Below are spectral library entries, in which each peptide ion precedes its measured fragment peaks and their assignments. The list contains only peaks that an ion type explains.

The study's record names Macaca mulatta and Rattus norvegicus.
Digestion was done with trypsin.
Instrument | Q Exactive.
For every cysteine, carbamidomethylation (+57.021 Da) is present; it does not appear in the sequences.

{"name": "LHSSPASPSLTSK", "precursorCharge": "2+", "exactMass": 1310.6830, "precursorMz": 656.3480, "x": [110.071, 129.102, 130.086, 147.112, 197.127, 215.138, 223.155, 225.098, 234.144, 251.150, 298.175, 320.170, 335.193, 338.182, 407.203, 590.795, 599.804, 632.360, 647.346, 719.388, 887.484, 956.499, 974.515, 1043.524, 1061.543], "int": [2966, 5556, 1139, 1662, 392, 2224, 2359, 1126, 1052, 9999, 585, 1085, 701, 1622, 763, 374, 939, 2251, 626, 766, 3471, 365, 2484, 954, 5146], "label": ["imm. H", "y1-H2O", "y1-NH3", "y1", "internal LT-H2O", "internal LT", "a2", "internal HS", "y2", "b2", "internal PSL", "b3-H2O", "y3", "b3", "b4-H2O", "y12-H2O++", "y12++", "y6", "precursor-H2O++", "y7", "y9", "y10-H2O", "y10", "y11-H2O", "y11"]}
Confidence: almost certain, 99%

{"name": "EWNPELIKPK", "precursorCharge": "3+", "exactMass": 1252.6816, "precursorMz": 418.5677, "x": [87.056, 102.055, 129.102, 130.086, 147.112, 159.091, 226.154, 244.164, 298.116, 372.260, 412.159, 412.764, 485.341, 598.427, 727.461], "int": [910, 2214, 9999, 1746, 2649, 727, 1722, 4450, 1738, 1224, 776, 3238, 1246, 2434, 1477], "label": ["imm. N", "a1", "y1-H2O", "y1-NH3", "y1", "imm. W", "y2-H2O", "y2", "b2-H2O", "y3", "b3-H2O", "y7++", "y4", "y5", "y6"]}
Confidence: almost certain, 99%

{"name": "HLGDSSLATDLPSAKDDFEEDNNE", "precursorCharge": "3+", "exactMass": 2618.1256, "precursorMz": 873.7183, "x": [185.090, 217.080, 223.153, 230.075, 245.075, 251.148, 262.102, 346.670, 355.675, 359.117, 384.223, 391.193, 423.195, 432.711, 474.141, 490.223, 499.248, 579.247, 597.258, 614.271, 692.331, 710.341, 753.387, 763.362, 781.379, 862.411, 864.418, 882.426, 979.443, 997.451, 1082.541, 1092.526, 1110.535, 1365.666, 1492.558, 1509.588], "int": [494, 850, 1622, 721, 1199, 2510, 1265, 712, 568, 737, 558, 1273, 937, 1185, 451, 832, 449, 1136, 1833, 886, 1449, 4084, 439, 444, 3481, 552, 690, 829, 1025, 9999, 1041, 978, 5717, 645, 1706, 1316], "label": ["internal PS", "internal TD", "a2", "internal DN", "y2-NH3", "b2", "y2", "b7-H2O++", "b7++", "y3-NH3", "internal PSAK", "b8++", "b4", "b9-H2O++", "y4-NH3", "b10-H2O++", "internal PSAKD", "b6-H2O", "b6", "internal PSAKDD", "b7-H2O", "b7", "a8", "b8-H2O", "b8", "b17++", "b9-H2O", "b9", "b10-H2O", "b10", "a11", "b11-H2O", "b11", "b14", "y13-NH3", "y13"]}
Confidence: almost certain, 99%

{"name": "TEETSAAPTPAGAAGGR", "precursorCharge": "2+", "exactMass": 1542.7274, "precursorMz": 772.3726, "x": [175.118, 203.102, 226.117, 231.097, 259.091, 289.161, 331.163, 342.129, 343.167, 360.140, 443.176, 488.256, 601.239, 656.346, 672.278, 836.438, 854.444, 925.480, 996.518, 1083.547, 1184.589], "int": [732, 339, 535, 1474, 310, 219, 186, 284, 183, 734, 191, 249, 277, 1161, 762, 241, 9999, 3130, 1600, 1233, 486], "label": ["y1", "a2", "internal PAG", "b2", "internal EE", "y3", "internal TSAA", "b3-H2O", "y4-NH3", "b3", "b4-H2O", "y6", "b6-H2O", "y8", "b7-H2O", "y10-H2O", "y10", "y11", "y12", "y13", "y14"]}
Confidence: almost certain, 99%